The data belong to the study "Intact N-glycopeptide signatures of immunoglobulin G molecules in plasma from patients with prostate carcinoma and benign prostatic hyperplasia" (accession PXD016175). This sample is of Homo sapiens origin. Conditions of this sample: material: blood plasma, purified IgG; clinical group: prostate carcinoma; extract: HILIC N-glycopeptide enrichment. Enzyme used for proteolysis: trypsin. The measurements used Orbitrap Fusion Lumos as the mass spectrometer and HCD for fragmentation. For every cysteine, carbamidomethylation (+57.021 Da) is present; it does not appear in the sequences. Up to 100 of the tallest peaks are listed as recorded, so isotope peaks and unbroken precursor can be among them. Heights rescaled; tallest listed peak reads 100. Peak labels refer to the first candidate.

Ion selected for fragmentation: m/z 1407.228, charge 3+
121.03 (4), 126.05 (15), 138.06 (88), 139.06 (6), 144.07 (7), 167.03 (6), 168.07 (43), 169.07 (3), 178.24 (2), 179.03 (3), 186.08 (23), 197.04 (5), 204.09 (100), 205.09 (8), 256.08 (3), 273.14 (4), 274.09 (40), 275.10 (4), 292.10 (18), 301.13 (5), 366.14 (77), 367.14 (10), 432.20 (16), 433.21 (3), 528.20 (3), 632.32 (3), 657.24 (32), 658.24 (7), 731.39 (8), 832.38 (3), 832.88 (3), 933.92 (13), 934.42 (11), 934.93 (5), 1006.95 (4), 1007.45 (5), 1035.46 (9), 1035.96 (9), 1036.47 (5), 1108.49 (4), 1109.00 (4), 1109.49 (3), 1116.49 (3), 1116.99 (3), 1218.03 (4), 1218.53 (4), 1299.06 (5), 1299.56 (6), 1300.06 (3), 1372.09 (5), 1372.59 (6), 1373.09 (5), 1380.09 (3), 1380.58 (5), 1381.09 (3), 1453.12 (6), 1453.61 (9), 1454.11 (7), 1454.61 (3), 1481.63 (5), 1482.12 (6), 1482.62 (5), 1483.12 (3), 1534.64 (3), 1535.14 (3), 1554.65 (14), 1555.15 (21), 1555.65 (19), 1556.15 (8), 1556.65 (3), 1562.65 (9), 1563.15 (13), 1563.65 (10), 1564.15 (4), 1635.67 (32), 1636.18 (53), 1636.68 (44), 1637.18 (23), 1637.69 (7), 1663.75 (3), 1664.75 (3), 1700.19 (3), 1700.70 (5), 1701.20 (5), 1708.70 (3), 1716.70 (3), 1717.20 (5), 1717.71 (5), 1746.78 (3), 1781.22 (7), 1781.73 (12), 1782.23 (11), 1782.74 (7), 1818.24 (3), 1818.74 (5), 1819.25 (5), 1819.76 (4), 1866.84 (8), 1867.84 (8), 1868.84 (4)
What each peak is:
432.20	y(3) +PCR
632.32	y(5) +TV
731.39	y(6) +V
301.13	b(2) +HY
273.14	a(2)
138.06	oxonium HexNAc fragment
144.07	oxonium HexNAc fragment
168.07	oxonium HexNAc-2H2O
186.08	oxonium HexNAc-H2O
204.09	oxonium HexNAc
274.09	oxonium NeuAc-H2O
292.10	oxonium NeuAc
366.14	oxonium HexHexNAc
528.20	oxonium Hex2HexNAc
657.24	oxonium HexHexNAcNeuAc
832.38	Y0++
933.92	Y1++
1006.95	Y1+Fuc++
1035.46	Y2++
1108.49	Y2+Fuc++
1116.49	Y3++
1663.75	Y0
1866.84	Y1
139.06	oxonium HexNAc fragment isotope
169.07	oxonium HexNAc-2H2O isotope
205.09	oxonium HexNAc isotope
275.10	oxonium NeuAc-H2O isotope
367.14	oxonium HexHexNAc isotope
433.21	y(3) isotope
658.24	oxonium HexHexNAcNeuAc isotope
832.88	Y0++ isotope
934.42	Y1++ isotope
934.93	Y1++ 2nd isotope
1007.45	Y1+Fuc++ isotope
1035.96	Y2++ isotope
1036.47	Y2++ 2nd isotope
1109.00	Y2+Fuc++ isotope
1109.49	Y2+Fuc++ 2nd isotope
1116.99	Y3++ isotope
1664.75	Y0 isotope
1867.84	Y1 isotope
1868.84	Y1 2nd isotope
What it could be:
1. HYTN[+2553.9097]SSQDVTVPCR via the M+2 peak (90%)
Calculated mass: 4216.6517 Da; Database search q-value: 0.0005; Precursor neutral mass: 4218.662 Da (M+2 peak)